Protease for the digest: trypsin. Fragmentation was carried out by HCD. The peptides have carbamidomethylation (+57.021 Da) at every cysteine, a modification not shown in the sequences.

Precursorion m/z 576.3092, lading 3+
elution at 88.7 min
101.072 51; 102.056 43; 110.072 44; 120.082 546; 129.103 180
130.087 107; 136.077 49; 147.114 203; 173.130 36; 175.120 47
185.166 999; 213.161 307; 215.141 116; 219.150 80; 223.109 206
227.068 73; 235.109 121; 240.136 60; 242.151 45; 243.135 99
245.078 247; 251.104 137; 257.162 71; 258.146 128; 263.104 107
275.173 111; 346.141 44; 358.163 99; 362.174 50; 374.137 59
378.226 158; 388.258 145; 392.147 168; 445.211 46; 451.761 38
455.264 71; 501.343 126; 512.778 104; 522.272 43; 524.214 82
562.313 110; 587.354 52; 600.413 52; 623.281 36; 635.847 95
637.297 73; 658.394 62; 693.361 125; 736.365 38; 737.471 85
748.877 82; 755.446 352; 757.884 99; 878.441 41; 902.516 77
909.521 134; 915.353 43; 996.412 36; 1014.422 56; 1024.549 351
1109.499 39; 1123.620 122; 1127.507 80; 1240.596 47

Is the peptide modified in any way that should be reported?
Nope.

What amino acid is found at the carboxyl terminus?
Lysine, K.

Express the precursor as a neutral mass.
From (m/z − 1.00728) × 3 we get 1725.906 Da.

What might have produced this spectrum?
- VLEDFVDGDHVILQK, probability 99%

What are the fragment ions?
- 185.17: a(2)
- 120.08: imm. F
- 1024.55: y(9)
- 213.16: b(2)
- 245.08: internal-ED
- 147.11: y(1)
- 129.10: y(1)-H2O
- 392.15: internal-EDF
- 388.26: y(3)
- 909.52: y(8)
- 258.15: y(2)-NH3
- 501.34: y(4)
- 693.36: y(12)++
- 1123.62: y(10)
- 235.11: internal-DF-CO
- 215.14: internal-LE-CO
- 275.17: y(2)
- 562.31: y(10)++
- 130.09: y(1)-NH3
- 263.10: internal-DF
- 512.78: y(9)++
- 243.14: internal-LE
- 757.88: y(13)++
- 358.16: internal-LED
- 635.85: y(11)++
- 737.47: y(6)
- 748.88: y(13)-H2O++
- 1127.51: b(10)
- 227.07: internal-ED-H2O
- 257.16: y(2)-H2O
- 455.26: y(8)++
- 374.14: internal-EDF-H2O
- 600.41: y(5)
- 101.07: imm. Q
- 362.17: internal-DFV
- 242.15: internal-LQ
- 110.07: imm. H
- 102.06: imm. E
- 1109.50: b(10)-H2O

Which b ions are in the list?
b2 and b10.

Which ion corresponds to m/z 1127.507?
The ion b(10) gives the peak at m/z 1127.507; it corresponds to the first 10 residues (VLEDFVDGDH), charge 1+.

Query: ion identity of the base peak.
You are looking at a(2) at m/z 185.166, which corresponds to the first 2 residues (VL), charge 1+, minus CO.